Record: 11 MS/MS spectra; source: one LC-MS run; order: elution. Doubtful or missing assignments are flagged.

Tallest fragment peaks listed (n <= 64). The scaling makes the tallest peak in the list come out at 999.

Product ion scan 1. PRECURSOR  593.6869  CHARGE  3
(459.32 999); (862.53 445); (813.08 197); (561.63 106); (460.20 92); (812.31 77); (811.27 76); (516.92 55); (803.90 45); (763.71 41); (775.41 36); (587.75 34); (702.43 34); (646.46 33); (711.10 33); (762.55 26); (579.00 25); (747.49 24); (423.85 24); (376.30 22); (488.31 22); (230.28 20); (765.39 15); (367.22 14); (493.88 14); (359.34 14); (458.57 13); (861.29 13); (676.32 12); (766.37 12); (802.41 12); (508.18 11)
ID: [+229.1629]-EESTAN[+0.9840]ALK[+229.1629]K[+229.1629]
Estimated probability: 0.98
Fragment assignments: {"459.32": "y4^2", "862.53": "b6", "516.92": "y5^2", "646.46": "y8^2", "711.10": "y9^2", "747.49": "b5", "423.85": "y3^2", "376.30": "y1", "488.31": "b2"}

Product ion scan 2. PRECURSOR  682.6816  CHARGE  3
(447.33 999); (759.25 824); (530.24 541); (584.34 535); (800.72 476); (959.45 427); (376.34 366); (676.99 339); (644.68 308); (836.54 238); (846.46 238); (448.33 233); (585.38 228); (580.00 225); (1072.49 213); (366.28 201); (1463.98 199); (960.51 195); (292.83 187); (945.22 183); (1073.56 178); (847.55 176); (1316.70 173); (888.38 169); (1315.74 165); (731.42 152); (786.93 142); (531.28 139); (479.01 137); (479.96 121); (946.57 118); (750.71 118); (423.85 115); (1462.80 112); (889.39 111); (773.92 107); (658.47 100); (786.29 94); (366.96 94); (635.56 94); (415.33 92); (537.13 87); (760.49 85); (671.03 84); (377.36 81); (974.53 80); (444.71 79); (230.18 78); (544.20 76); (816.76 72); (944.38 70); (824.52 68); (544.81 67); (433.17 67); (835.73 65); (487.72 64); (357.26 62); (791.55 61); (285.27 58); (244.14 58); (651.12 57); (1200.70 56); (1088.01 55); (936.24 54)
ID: [+229.1629]-GQN[+0.9840]NDEALQDFHAK[+229.1629]
Estimated probability: 0.80
Alternative assignments: [+229.1629]-GQNN[+0.9840]DEALQDFHAK[+229.1629], 0.10; [+229.1629]-GQ[+0.9840]NNDEALQDFHAK[+229.1629], 0.05
Fragment assignments (first sequence): {"447.33": "y2", "759.25": "b5 or y11^2", "530.24": "b3", "584.34": "y3", "800.72": "b12^2", "959.45": "b7", "376.34": "y1", "676.99": "parent-18^3", "644.68": "y9^2", "846.46": "y5", "448.33": "y2 13C", "585.38": "y3 13C", "580.00": "y8^2", "1072.49": "b8", "366.28": "y4^2", "960.51": "b7 13C", "292.83": "y3^2", "1073.56": "b8 13C", "888.38": "b6", "1315.74": "b10", "731.42": "y4", "531.28": "b3 13C", "1462.80": "b11", "889.39": "b6 13C", "658.47": "b10^2", "635.56": "y9-18^2", "415.33": "b2", "537.13": "b8^2", "377.36": "y1 13C", "974.53": "y6", "444.71": "b6^2", "544.20": "y7^2", "835.73": "b13^2", "487.72": "y6^2", "791.55": "b12-18^2", "1200.70": "b9"}

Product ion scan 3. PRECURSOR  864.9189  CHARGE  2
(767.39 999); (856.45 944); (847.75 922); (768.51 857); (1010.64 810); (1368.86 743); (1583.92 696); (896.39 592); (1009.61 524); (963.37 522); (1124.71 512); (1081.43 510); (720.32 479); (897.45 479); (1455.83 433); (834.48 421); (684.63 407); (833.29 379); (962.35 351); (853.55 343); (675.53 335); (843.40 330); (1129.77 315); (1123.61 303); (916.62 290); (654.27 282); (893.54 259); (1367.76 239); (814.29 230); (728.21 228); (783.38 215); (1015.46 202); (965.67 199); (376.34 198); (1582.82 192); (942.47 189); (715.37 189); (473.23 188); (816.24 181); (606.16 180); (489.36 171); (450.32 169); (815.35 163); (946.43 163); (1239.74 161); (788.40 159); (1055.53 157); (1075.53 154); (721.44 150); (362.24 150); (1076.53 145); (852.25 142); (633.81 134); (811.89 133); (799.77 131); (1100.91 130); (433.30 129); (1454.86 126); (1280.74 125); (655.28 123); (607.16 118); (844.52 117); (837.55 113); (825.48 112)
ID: [+229.1629]-GYGFIELNDESQQ
Estimated probability: 0.99
Fragment assignments: {"767.39": "b5", "896.39": "b6", "1009.61": "b7", "720.32": "y6", "833.29": "y7", "962.35": "y8", "1123.61": "b8", "654.27": "b4", "1367.76": "b10", "1582.82": "b12", "606.16": "y5", "489.36": "b3-18", "450.32": "b2", "1075.53": "y9", "721.44": "y6 13C", "362.24": "y3", "655.28": "b4 13C"}

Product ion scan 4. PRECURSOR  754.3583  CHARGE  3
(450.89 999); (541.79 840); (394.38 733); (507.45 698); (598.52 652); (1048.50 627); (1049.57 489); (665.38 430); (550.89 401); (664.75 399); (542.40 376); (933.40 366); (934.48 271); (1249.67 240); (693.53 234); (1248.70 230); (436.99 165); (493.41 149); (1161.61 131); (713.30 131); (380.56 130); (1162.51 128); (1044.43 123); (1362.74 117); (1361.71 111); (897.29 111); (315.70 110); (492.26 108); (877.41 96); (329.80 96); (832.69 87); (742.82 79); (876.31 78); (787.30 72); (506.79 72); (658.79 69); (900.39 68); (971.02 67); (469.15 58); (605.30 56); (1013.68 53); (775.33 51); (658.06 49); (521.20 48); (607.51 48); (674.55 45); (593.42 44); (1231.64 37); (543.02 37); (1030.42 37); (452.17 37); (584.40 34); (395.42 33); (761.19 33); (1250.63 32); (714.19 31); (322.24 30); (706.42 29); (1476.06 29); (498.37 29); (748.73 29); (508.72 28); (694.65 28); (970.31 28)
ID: [+229.1629]-MC[+57.0215]HEILSIN[+0.9840]GYDEFFR
Estimated probability: 0.99
Fragment assignments: {"450.89": "b5^2", "394.38": "b4^2", "507.45": "b6^2", "598.52": "y4", "1048.50": "y8", "1049.57": "y8 13C", "550.89": "b7^2", "664.75": "b9^2", "933.40": "y7", "934.48": "y7 13C", "693.53": "b10^2", "1248.70": "y10", "493.41": "a2", "1161.61": "y9", "713.30": "y5", "1044.43": "b15^2", "1362.74": "y11 13C", "1361.71": "y11", "897.29": "b13^2", "329.80": "b3^2", "832.69": "b12^2", "876.31": "y6", "787.30": "b4", "900.39": "b5", "469.15": "y3", "1013.68": "b6", "521.20": "b2", "607.51": "b8^2", "1231.64": "y10-17", "714.19": "y5 13C", "322.24": "y2"}

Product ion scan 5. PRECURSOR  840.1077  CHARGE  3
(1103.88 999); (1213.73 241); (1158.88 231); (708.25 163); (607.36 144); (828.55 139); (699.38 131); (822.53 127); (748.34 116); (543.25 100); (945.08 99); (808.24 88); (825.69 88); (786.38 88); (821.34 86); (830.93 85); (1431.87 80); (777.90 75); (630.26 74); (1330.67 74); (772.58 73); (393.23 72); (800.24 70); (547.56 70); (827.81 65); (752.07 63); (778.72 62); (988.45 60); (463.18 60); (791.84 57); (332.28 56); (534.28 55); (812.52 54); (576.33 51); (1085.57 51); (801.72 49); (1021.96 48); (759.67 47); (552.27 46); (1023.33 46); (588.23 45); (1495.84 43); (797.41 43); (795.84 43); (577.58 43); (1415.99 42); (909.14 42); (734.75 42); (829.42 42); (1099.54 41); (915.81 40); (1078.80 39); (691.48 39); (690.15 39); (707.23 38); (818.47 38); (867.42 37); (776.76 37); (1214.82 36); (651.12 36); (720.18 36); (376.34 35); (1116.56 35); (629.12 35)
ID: [+229.1629]-GAVMLVDTSPPPTPGPAAPASATPS
Estimated probability: 0.90
Fragment assignments: {"1103.88": "b9", "1158.88": "b23^2", "699.38": "y16-18^2", "748.34": "b13^2", "945.08": "b18^2", "825.69": "b15^2", "630.26": "y7", "1085.57": "b9-18", "1495.84": "b13"}

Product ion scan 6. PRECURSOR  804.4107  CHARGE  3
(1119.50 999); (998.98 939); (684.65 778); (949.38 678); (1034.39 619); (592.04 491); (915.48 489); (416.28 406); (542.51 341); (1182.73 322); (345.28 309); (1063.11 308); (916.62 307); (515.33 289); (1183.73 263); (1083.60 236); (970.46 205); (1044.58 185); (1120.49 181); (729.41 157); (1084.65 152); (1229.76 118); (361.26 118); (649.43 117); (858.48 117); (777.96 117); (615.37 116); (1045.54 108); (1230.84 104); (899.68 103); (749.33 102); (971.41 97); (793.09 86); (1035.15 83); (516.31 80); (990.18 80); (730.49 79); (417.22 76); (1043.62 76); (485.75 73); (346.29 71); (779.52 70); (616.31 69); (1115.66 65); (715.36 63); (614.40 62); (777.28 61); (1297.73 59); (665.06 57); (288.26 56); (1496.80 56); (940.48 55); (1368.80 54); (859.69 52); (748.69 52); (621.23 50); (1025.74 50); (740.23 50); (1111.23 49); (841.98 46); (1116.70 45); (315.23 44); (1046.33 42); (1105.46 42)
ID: [+229.1629]-MPYGEYLVN[+0.9840]AQGEDVVAGIR
Estimated probability: 0.65
Alternative assignments: [+229.1629]-MPYGEYLVNAQ[+0.9840]GEDVVAGIR, 0.35
Fragment assignments (first sequence): {"1119.50": "b19^2", "998.98": "b16^2", "684.65": "b10^2", "949.38": "b15^2", "1034.39": "b17^2", "592.04": "b8^2", "915.48": "y9", "416.28": "y4", "542.51": "b7^2", "1182.73": "b8", "345.28": "y3", "916.62": "y9 13C", "515.33": "y5", "1183.73": "b8 13C", "1083.60": "b7", "970.46": "b6", "729.41": "y7", "1084.65": "b7 13C", "1229.76": "y12", "361.26": "b1", "649.43": "b9^2", "858.48": "y8", "615.37": "y12^2", "1230.84": "y12 13C", "899.68": "b14^2", "749.33": "b11^2", "971.41": "b6 13C", "516.31": "y5 13C", "730.49": "y7 13C", "417.22": "y4 13C", "1043.62": "y10", "485.75": "b6^2", "614.40": "y6", "1297.73": "b9", "665.06": "y13^2", "288.26": "y2", "1496.80": "b11", "1368.80": "b10", "621.23": "b3", "841.98": "b13^2"}

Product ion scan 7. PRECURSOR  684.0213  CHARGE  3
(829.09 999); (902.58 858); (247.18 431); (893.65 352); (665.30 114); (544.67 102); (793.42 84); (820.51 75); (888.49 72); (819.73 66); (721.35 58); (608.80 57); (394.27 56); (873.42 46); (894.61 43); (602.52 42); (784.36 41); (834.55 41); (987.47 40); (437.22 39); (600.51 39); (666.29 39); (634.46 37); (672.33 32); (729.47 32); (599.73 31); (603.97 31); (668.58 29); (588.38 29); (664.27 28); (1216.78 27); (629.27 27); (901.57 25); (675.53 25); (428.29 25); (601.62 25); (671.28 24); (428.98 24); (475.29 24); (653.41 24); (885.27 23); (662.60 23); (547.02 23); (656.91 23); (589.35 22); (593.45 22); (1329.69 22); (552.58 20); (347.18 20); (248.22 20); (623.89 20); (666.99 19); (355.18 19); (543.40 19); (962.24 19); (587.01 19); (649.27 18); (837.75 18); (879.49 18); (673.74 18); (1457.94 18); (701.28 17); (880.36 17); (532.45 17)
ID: [+229.1629]-SQVDTLNTQIQQAFPM
Estimated probability: 0.90
Fragment assignments: {"829.09": "b13^2", "902.58": "b14^2", "247.18": "y2", "893.65": "b14-18^2", "665.30": "b10^2", "544.67": "b8^2 or b3", "793.42": "b12^2", "721.35": "y6", "394.27": "y3", "873.42": "b6", "834.55": "y7", "987.47": "b7", "729.47": "b11^2", "1216.78": "b9", "428.29": "b2-17", "593.45": "y5", "1329.69": "b10", "1457.94": "b11"}

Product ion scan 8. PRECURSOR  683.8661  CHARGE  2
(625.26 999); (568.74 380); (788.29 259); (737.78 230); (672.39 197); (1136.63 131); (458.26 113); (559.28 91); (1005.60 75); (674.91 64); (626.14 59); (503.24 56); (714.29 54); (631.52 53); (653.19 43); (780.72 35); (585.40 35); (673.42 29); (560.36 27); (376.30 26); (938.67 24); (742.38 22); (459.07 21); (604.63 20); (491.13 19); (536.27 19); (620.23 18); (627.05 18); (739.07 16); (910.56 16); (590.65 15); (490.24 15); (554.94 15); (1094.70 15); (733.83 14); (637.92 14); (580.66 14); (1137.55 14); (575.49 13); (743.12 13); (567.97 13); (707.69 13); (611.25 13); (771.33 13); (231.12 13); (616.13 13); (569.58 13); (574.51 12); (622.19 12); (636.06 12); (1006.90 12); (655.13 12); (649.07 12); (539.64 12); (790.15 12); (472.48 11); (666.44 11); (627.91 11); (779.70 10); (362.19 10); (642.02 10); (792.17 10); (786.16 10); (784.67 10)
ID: [+229.1629]-NAGLESGFMIV
Estimated probability: 0.80
Fragment assignments: {"1136.63": "b9", "1005.60": "b8", "674.91": "parent-18^2", "714.29": "b5", "585.40": "b4", "1137.55": "b9 13C"}

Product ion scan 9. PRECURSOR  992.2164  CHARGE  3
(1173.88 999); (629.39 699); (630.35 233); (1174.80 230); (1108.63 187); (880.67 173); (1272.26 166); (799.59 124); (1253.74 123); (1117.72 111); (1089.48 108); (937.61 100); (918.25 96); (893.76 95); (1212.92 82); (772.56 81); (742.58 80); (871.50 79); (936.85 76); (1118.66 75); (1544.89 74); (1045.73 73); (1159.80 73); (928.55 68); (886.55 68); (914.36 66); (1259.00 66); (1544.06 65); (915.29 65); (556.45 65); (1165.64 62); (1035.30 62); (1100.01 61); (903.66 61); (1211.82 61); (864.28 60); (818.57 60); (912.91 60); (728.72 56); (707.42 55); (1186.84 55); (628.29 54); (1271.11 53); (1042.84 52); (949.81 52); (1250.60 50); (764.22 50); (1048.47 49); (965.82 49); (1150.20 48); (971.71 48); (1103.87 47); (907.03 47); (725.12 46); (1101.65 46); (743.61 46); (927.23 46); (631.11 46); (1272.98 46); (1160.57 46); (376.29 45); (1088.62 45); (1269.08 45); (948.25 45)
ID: [+229.1629]-C[+57.0215]QVRLGRPYEAARDFLLAAVGPGAR picked at isotope +2
Estimated probability: 0.30
Fragment assignments: {"1173.88": "b18^2", "937.61": "y18^2", "893.76": "b13^2", "886.55": "b5", "556.45": "y6", "707.42": "y14^2", "1186.84": "y12"}

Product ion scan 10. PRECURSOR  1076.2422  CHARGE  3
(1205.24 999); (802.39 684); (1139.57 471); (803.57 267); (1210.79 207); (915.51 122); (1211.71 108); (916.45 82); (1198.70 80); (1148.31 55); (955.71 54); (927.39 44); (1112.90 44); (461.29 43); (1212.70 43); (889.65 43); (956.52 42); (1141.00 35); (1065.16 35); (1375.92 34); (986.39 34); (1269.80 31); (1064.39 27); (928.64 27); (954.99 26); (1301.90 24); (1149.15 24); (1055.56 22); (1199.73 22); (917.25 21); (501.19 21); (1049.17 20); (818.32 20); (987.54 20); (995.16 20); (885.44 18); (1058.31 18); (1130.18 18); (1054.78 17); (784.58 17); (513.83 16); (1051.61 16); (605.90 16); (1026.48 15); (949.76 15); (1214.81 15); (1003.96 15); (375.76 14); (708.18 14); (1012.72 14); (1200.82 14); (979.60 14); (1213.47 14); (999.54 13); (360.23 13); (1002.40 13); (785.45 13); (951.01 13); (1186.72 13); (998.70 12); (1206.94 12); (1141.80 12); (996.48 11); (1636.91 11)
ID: [+229.1629]-AAEPAASQALAPAASQIM[+15.9949]DISALPMLTQGR picked at isotope +1
Estimated probability: 0.90
Fragment assignments: {"802.39": "y7", "1139.57": "b10", "803.57": "y7 13C", "1210.79": "b11", "915.51": "y8", "1211.71": "b11 13C", "916.45": "y8 13C", "955.71": "b8", "461.29": "y4", "956.52": "b8 13C", "986.39": "y9", "1301.90": "y12", "1055.56": "y10-18", "501.19": "b3", "987.54": "y9 13C"}

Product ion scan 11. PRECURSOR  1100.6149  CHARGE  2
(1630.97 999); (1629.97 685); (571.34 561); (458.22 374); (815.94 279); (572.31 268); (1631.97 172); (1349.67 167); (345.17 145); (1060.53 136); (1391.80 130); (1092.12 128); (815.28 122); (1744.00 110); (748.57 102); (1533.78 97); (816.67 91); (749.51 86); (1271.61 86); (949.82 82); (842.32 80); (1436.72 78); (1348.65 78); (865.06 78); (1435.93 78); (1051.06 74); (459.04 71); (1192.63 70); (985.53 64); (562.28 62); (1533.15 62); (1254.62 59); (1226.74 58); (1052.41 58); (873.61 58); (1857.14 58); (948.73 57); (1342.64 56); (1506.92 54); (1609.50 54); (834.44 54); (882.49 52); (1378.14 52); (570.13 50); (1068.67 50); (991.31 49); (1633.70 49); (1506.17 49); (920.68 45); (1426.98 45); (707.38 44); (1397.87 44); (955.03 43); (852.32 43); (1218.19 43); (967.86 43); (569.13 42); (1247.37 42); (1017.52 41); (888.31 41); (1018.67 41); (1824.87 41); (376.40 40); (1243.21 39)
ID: [+229.1629]-DLLPPSPFNLEWWK[+229.1629]
Estimated probability: 0.99
Fragment assignments: {"1629.97": "y11", "571.34": "b3", "458.22": "b2", "572.31": "b3 13C", "345.17": "b1", "815.28": "y11^2", "748.57": "y3", "949.82": "b7", "1348.65": "y8", "459.04": "b2 13C", "1192.63": "b9-18", "562.28": "y2", "834.44": "b6-18", "1068.67": "a8", "1824.87": "b13", "376.40": "y1"}

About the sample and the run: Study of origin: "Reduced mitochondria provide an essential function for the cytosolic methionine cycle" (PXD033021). The sample under study is from Paratrimastix pyriformis. Recorded for this sample: material: cells; tmt channels: differential centrifugation subcellular fractions (LOPIT). The peptides come from proteins digested with trypsin. Acquisition: CID on Orbitrap Fusion. Fragment m/z values are accurate only to about 0.5.